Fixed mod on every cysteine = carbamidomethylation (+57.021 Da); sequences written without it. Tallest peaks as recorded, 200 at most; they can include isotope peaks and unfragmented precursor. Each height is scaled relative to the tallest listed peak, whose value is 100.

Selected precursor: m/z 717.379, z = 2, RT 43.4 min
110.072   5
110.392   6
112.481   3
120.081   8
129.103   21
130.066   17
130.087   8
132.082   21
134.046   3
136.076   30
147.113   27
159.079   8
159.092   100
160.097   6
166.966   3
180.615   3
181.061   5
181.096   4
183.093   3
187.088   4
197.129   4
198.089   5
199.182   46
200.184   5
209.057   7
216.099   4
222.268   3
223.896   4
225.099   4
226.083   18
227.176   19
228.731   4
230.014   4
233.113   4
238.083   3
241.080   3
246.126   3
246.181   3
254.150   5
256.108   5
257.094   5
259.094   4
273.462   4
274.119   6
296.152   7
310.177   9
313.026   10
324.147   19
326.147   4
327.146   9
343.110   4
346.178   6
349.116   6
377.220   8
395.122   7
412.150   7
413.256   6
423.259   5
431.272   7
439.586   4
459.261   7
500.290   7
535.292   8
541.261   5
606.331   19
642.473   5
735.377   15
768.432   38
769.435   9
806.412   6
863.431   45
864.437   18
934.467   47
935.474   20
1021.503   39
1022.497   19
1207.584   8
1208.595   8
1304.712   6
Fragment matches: 147.11 (y1), 246.18 (y2), 377.22 (y3), 535.29 (y5), 606.33 (y6), 735.38 (y7), 806.41 (y8), 863.43 (y9), 934.47 (y10), 1021.50 (y11), 1207.58 (y12), 227.18 (b2), 413.26 (b3), 500.29 (b4), 129.10 (y1-H2O), 130.09 (y1-NH3), 199.18 (a2), 198.09 (SAG-H2O internal), 216.10 (SAG internal), 246.13 (WS-CO internal), 256.11 (WS-H2O internal), 274.12 (WS internal), 159.09 (immonium W), 160.10 (immonium W isotope), 200.18 (a2 isotope), 864.44 (y9 isotope), 935.47 (y10 isotope), 1022.50 (y11 isotope), 1208.60 (y12 isotope)
First choice: LLWSAGAEAGTMVK
Estimated confidence: almost certain
Chemical formula: C64H104N16O19S
Theoretical neutral mass: 1432.7384 Da
Matched intensity: 59%
From protein: Dead end protein homolog 1 (DND1, Q8IYX4)
Protein positions: 339-352
Organism: Homo sapiens
Measured neutral mass: 1432.743 Da
Residues the ladder does not order: G10-T11

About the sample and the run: Organism(s): Homo sapiens. MS/MS fragmentation: HCD.